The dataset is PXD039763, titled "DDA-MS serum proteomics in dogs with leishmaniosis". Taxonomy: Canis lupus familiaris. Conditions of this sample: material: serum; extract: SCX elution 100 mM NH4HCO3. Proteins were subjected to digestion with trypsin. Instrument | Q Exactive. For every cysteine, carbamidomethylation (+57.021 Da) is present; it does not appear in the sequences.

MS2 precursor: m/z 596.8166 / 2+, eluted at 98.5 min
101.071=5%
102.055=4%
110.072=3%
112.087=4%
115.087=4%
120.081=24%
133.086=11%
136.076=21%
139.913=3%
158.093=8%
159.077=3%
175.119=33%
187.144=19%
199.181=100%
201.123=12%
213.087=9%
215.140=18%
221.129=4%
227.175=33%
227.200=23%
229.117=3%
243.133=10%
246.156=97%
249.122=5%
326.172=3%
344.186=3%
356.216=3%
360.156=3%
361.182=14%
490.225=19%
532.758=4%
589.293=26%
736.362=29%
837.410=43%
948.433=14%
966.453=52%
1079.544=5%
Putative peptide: LLETFVEDAR [99%]
Mods: none | Error: +4.3 ppm | Matched intensity: 83% | Bond coverage: 9 of 9 | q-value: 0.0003 | Order taken from the database: none
What each peak is:
ion	m/z
imm. E	102.055
imm. R-17	112.087
imm. F	120.081
y1-17	158.093
y1	175.119
a2	199.181
internal-VE-28	201.123
internal-LE-28	215.140
internal-TF-28	221.129
b2	227.175
internal-VE	229.117
internal-LE	243.133
y2	246.156
internal-TF	249.122
b3	356.216
y3	361.182
y4	490.225
y5	589.293
y6	736.362
y7	837.410
y8-18	948.433
y8	966.453
y9	1079.544